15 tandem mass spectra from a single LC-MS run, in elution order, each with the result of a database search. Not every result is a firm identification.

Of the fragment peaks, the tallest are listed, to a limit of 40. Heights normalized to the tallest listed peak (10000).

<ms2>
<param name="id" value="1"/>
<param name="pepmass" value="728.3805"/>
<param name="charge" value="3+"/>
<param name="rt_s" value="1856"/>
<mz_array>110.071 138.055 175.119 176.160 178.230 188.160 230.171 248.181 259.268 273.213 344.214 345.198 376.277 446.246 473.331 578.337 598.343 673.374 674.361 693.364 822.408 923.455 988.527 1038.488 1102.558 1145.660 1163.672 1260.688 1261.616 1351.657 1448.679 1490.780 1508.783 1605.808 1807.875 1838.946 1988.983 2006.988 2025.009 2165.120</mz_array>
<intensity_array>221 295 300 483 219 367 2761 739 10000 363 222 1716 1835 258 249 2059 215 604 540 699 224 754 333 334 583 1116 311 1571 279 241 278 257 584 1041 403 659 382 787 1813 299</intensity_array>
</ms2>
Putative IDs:
1) (tmt)-NTLDK(tmt)DN(deam)TEN(deam)SDK(tmt): 0.85
2) (tmt)-N(deam)TLDK(tmt)DNTEN(deam)SDK(tmt): 0.15
The doubt is over which residue is modified.
Peak annotations, taking the likeliest candidate: 230.17 (cleaved tag), 344.21 (b1), 376.28 (y1), 578.34 (y3), 673.37 (b4), 693.36 (y4), 822.41 (y5), 923.46 (y6), 1038.49 (y7), 1145.66 (b6), 1260.69 (b7), 1490.78 (b9), 1605.81 (b10), 1807.88 (b12)

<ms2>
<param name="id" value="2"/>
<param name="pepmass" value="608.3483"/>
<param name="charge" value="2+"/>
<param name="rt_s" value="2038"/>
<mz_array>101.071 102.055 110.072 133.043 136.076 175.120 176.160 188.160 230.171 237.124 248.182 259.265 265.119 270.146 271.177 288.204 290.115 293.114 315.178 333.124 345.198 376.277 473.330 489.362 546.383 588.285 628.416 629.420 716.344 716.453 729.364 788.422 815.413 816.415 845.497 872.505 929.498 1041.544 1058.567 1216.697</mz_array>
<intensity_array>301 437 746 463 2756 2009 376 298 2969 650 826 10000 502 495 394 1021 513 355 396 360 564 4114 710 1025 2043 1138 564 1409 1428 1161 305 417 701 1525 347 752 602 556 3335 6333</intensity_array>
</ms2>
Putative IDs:
1) (tmt)-DQN(deam)QVILR: 0.75
2) (tmt)-DQ(deam)NQVILR: 0.15
The doubt is over which residue is modified.
Peak annotations, taking the likeliest candidate: 101.07 (imm(Q)), 175.12 (y1), 230.17 (cleaved tag), 271.18 (y2-NH3), 288.20 (y2), 345.20 (b1), 588.29 (b3), 628.42 (y5), 716.34 (b4), 815.41 (b5)

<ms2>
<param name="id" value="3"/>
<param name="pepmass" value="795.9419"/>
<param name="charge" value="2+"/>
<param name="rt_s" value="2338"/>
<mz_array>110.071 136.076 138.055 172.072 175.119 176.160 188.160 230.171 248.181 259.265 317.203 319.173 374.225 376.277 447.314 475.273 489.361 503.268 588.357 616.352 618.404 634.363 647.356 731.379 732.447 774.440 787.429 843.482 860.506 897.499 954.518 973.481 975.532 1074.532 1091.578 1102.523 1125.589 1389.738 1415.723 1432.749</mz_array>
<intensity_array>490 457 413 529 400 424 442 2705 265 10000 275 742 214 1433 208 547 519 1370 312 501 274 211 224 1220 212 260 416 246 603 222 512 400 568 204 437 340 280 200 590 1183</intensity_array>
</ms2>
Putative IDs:
1) (tmt)-SGEIN(deam)QNELK(tmt): 0.99
Peak annotations: 230.17 (cleaved tag), 317.20 (b1), 374.23 (b2), 376.28 (y1), 475.27 (a3), 489.36 (y2), 503.27 (b3), 588.36 (a4), 616.35 (b4), 618.40 (y3), 731.38 (b5), 732.45 (y4), 787.43 (prec-NH3^2), 843.48 (y5-NH3), 860.51 (y5), 973.48 (b7), 975.53 (y6), 1074.53 (a8), 1102.52 (b8)

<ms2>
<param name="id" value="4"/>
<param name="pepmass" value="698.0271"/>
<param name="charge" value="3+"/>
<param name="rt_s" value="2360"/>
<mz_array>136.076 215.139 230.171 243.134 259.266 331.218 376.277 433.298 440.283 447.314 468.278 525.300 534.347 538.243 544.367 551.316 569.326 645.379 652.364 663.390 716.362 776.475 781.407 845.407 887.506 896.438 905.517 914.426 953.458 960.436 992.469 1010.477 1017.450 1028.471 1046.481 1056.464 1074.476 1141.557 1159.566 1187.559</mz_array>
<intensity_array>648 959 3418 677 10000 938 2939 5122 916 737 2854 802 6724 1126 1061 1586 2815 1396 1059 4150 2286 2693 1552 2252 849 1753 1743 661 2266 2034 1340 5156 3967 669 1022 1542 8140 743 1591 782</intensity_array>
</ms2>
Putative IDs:
1) (tmt)-THTM(ox)EN(deam)GGIELETGK(tmt): 0.99
Peak annotations: 215.14 (IE-CO internal), 230.17 (cleaved tag), 243.13 (IE internal), 331.22 (b1), 376.28 (y1), 433.30 (y2), 440.28 (a2), 468.28 (b2), 534.35 (y3), 551.32 (b3-H2O), 569.33 (b3), 645.38 (y4-H2O), 652.36 (b4-CH4SO), 663.39 (y4), 716.36 (b4), 776.48 (y5), 781.41 (b5-CH4SO), 845.41 (b5), 887.51 (y6-H2O), 896.44 (b6-CH4SO), 905.52 (y6), 953.46 (b7-CH4SO), 960.44 (b6), 1010.48 (b8-CH4SO), 1017.45 (b7), 1046.48 (a8), 1056.46 (b8-H2O), 1074.48 (b8), 1159.57 (a9), 1187.56 (b9)

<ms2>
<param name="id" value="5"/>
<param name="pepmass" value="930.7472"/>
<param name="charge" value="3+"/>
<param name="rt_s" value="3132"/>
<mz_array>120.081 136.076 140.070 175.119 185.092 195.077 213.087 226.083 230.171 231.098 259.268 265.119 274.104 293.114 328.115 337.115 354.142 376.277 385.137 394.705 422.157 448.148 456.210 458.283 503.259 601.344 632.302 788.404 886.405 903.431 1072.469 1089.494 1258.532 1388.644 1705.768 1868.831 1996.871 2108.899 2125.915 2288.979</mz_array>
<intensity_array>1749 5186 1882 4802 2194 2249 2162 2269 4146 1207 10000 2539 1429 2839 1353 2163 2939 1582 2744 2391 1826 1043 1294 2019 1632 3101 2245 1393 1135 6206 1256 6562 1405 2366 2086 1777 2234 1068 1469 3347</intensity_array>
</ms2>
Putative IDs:
1) (tmt)-DGVYEEYSTELADADDREAQER: 0.90
Peak annotations: 136.08 (imm(Y)), 175.12 (y1), 213.09 (TE-H2O internal), 230.17 (cleaved tag), 231.10 (TE internal), 265.12 (YE-CO internal), 293.11 (YE internal), 394.71 (y6^2), 422.16 (YEE internal), 503.26 (y4), 632.30 (y5), 788.40 (y6), 886.41 (y7-NH3), 903.43 (y7), 1072.47 (y9-NH3), 1089.49 (y9), 1258.53 (y11-NH3), 1388.64 (y12), 1705.77 (y15), 1868.83 (y16), 2108.90 (y18-H2O)

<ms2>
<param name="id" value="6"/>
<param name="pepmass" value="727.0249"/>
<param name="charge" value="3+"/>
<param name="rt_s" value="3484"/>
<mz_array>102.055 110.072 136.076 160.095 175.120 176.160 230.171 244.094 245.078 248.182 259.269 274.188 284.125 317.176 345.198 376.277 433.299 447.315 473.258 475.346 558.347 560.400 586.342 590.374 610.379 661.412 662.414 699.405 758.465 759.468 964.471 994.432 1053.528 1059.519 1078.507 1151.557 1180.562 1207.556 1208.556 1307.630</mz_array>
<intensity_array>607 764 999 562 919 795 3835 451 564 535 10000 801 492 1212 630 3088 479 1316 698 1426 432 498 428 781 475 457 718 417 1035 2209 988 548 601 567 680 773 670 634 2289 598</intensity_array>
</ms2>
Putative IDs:
1) (tmt)-DQLPTEDEQFDAYK(tmt) and a sodium ion in place of a proton (+21.982 Da), position not fixed by the fragments: 0.40
Peak annotations: 102.06 (imm(E)), 136.08 (imm(Y)), 230.17 (cleaved tag), 345.20 (b1), 376.28 (y1), 473.26 (b2), 558.35 (a3), 586.34 (b3), 610.38 (y3), 1151.56 (y7)

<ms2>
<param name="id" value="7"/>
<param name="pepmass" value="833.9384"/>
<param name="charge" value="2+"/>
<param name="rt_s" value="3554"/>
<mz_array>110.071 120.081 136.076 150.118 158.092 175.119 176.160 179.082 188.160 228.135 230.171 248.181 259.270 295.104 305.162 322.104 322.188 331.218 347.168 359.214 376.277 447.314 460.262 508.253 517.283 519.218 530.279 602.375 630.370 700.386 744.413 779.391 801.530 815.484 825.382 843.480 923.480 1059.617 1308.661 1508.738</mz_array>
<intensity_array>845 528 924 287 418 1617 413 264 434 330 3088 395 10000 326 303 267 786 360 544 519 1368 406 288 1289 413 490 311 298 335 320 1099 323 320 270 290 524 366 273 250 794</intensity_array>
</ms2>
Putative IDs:
1) (tmt)-ETGLNVVTDGEFR picked at isotope +1: 0.99
Peak annotations: 120.08 (imm(F)), 158.09 (y1-NH3), 175.12 (y1), 230.17 (cleaved tag), 305.16 (y2-NH3), 322.19 (y2), 331.22 (a1), 359.21 (b1), 460.26 (b2), 508.25 (y4), 517.28 (b3), 602.38 (a4), 630.37 (b4), 744.41 (b5), 815.48 (a6), 843.48 (b6)

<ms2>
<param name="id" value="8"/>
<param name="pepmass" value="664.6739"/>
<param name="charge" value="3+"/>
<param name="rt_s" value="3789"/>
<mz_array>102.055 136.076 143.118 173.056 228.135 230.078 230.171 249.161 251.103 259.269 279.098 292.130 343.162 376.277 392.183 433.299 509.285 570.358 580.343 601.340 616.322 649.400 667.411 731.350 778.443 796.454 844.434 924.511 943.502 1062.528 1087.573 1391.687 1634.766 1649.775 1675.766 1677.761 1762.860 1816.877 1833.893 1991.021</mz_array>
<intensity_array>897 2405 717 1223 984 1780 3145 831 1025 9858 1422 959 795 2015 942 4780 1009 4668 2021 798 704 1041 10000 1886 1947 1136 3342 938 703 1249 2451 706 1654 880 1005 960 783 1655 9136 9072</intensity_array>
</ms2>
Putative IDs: not identified

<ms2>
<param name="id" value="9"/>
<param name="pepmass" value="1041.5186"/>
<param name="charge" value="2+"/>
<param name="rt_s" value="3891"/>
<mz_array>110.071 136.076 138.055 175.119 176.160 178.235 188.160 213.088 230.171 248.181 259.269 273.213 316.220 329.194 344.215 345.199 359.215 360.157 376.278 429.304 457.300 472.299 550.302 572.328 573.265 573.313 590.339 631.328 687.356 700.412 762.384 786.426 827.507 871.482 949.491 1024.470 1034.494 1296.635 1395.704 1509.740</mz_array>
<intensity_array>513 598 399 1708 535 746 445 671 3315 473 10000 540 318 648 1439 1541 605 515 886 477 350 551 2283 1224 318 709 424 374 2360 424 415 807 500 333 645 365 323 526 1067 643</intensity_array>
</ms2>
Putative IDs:
1) (tmt)-NIDN(deam)VYVSANPDFVER: 0.70
2) (tmt)-N(deam)IDNVYVSANPDFVER: 0.20
The doubt is over which residue is modified.
Peak annotations, taking the likeliest candidate: 136.08 (imm(Y)), 175.12 (y1), 230.17 (cleaved tag), 316.22 (a1), 344.22 (b1), 360.16 (PDF internal), 429.30 (a2), 457.30 (b2), 550.30 (y4), 572.33 (b3), 687.36 (b4), 762.38 (y6), 786.43 (b5), 949.49 (b6), 1034.49 (y9), 1296.64 (y11), 1395.70 (y12)

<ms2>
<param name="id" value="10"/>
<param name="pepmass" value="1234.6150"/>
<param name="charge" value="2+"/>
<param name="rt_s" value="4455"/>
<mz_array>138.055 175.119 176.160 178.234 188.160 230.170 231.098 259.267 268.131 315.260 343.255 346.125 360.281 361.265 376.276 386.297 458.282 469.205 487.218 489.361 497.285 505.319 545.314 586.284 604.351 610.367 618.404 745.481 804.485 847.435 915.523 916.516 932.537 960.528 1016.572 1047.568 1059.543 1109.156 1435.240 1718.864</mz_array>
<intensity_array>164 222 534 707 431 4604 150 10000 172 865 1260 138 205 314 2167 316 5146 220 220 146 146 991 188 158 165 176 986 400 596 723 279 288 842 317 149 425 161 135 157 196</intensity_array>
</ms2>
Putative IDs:
1) (tmt)-LN(deam)SSTNLTEDDDQWLEK(tmt) picked at isotope +1: 0.90
Peak annotations: 230.17 (cleaved tag), 231.10 (TE internal), 315.26 (a1), 343.26 (b1), 346.13 (TED internal), 376.28 (y1), 458.28 (b2), 505.32 (y2), 545.31 (b3), 618.40 (y3), 804.49 (y4), 847.44 (b6), 915.52 (y5-NH3), 932.54 (y5), 960.53 (b7), 1047.57 (y6)

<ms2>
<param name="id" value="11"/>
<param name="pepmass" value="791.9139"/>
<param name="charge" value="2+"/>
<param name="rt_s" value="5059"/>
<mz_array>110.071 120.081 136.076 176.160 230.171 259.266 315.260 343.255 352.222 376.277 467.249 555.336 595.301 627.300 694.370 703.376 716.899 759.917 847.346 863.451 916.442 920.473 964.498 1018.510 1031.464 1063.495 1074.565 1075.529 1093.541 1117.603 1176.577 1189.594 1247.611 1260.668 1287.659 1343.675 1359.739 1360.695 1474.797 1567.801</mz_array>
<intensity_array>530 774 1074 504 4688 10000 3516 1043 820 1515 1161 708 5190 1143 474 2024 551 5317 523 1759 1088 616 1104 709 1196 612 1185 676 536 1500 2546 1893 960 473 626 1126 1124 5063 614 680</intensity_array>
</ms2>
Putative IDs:
1) (tmt)-IM(ox)ETPIADDVVL + a sodium ion in place of a proton (+21.982 Da) (site open): 0.40
Peak annotations: 230.17 (cleaved tag), 315.26 (a1), 343.26 (b1), 467.25 (y4), 555.34 (b3-CH4SO), 759.92 (prec-CH4SO^2), 863.45 (y8), 964.50 (y9), 1075.53 (y10-H2O), 1093.54 (y10), 1176.58 (y11-CH4SO), 1189.59 (b9-CH4SO)

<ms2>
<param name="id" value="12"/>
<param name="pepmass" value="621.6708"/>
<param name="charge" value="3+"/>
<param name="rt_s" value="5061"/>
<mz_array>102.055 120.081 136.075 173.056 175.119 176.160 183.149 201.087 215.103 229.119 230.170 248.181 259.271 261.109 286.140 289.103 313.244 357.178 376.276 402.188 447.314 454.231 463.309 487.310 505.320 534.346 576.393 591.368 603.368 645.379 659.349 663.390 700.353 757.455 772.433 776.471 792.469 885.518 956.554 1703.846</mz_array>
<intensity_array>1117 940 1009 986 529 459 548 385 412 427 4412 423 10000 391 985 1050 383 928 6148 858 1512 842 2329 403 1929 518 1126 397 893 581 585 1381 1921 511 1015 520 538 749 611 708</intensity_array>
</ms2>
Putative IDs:
1) VDVESEFAPIIGTEK(tmt): 0.90
Peak annotations: 102.06 (imm(E)), 120.08 (imm(F)), 215.10 (b2), 230.17 (cleaved tag), 376.28 (y1), 487.31 (y2-H2O), 505.32 (y2), 645.38 (y4-H2O), 663.39 (y4), 776.47 (y5)

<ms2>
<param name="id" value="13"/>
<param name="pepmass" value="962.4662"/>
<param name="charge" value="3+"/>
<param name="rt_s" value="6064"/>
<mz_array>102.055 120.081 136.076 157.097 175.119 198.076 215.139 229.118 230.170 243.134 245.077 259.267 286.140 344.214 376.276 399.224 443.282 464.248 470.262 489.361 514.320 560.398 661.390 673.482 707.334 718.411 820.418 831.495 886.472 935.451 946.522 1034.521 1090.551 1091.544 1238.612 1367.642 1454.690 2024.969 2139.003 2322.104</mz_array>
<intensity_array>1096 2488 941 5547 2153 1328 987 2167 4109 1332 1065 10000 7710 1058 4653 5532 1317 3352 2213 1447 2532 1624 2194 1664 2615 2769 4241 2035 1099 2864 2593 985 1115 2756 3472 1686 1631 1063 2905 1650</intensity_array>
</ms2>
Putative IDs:
1) (tmt)-NVAFGLDEESNILENENLSVAEEV and a sodium ion in place of a proton (+21.982 Da), position not fixed by the fragments: 0.40
Peak annotations: 102.06 (imm(E)), 120.08 (imm(F)), 229.12 (y2-H2O), 230.17 (cleaved tag), 286.14 (GLD internal), 344.21 (b1), 443.28 (b2), 470.26 (NILE internal), 514.32 (b3), 661.39 (b4), 718.41 (b5), 831.50 (b6), 946.52 (b7), 1367.64 (y12)

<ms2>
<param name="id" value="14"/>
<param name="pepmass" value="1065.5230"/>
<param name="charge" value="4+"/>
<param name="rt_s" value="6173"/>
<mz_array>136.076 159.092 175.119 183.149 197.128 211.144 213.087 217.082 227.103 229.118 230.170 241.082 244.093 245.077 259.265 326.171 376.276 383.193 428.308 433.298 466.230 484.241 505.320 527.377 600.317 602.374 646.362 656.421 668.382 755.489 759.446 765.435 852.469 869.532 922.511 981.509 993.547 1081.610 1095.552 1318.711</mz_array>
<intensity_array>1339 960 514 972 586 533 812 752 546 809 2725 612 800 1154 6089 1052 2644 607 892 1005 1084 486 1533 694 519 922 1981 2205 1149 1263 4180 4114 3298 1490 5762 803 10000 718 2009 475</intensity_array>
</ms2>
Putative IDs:
1) (tmt)-TVSELYAPIN(deam)GTVVEVN(deam)EDLDDSPEFVNESPYEK(tmt): 0.45
2) (tmt)-TVSELYAPIN(deam)GTVVEVNEDLDDSPEFVNESPYEK(tmt) picked at isotope +1: 0.40
Deamidation and a 13C precursor both add about 1 Da.
Peak annotations, taking the likeliest candidate: 136.08 (imm(Y)), 183.15 (PI-CO internal), 211.14 (PI internal), 217.08 (SE internal), 227.10 (PE internal), 229.12 (IN(deam) internal), 230.17 (cleaved tag), 244.09 (NE internal), 245.08 (N(deam)E internal), 326.17 (PIN(deam) internal), 376.28 (y1), 383.19 (PIN(deam)G internal), 484.24 (PIN(deam)GT internal), 505.32 (y2), 646.36 (b4), 668.38 (y3), 759.45 (b5), 765.44 (y4), 852.47 (y5), 922.51 (b6), 981.51 (y6), 993.55 (b7), 1095.55 (y7), 1318.71 (b10)

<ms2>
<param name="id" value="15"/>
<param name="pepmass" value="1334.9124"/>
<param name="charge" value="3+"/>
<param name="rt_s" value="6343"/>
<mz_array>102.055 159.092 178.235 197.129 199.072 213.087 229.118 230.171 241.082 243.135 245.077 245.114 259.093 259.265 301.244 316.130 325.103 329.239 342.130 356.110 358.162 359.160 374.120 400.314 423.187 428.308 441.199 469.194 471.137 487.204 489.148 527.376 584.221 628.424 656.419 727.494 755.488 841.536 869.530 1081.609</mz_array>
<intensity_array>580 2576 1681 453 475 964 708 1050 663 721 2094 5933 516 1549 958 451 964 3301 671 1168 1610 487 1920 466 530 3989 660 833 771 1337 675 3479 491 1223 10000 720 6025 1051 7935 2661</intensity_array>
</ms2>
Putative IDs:
1) (tmt)-VVVEVNPDWEEDDEEDWEDELDEELEDINPE: 0.90
Peak annotations: 102.06 (imm(E)), 159.09 (imm(W)), 213.09 (PD internal), 229.12 (VE internal), 230.17 (cleaved tag), 241.08 (EE-H2O internal), 243.14 (EL internal), 245.08 (ED internal), 245.11 (y2), 259.09 (EE internal), 301.24 (a1), 316.13 (WE internal), 329.24 (b1), 342.13 (y3-NH3), 356.11 (EED-H2O internal), 358.16 (DEL internal), 359.16 (y3), 374.12 (EED internal), 400.31 (a2), 428.31 (b2), 487.20 (EDEL internal), 489.15 (EEDD internal), 527.38 (b3), 628.42 (a4), 656.42 (b4), 727.49 (a5), 755.49 (b5), 841.54 (a6), 869.53 (b6), 1081.61 (b8)

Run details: Source organism: Bacillus subtilis PY79. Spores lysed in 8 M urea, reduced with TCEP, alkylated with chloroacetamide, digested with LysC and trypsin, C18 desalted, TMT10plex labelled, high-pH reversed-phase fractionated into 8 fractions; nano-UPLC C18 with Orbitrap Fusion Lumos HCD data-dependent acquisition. Experimental condition: strain: PY79; material: mature spores; extract: high pH reversed-phase peptide fraction; fraction: 1. Protease for the digest: trypsin.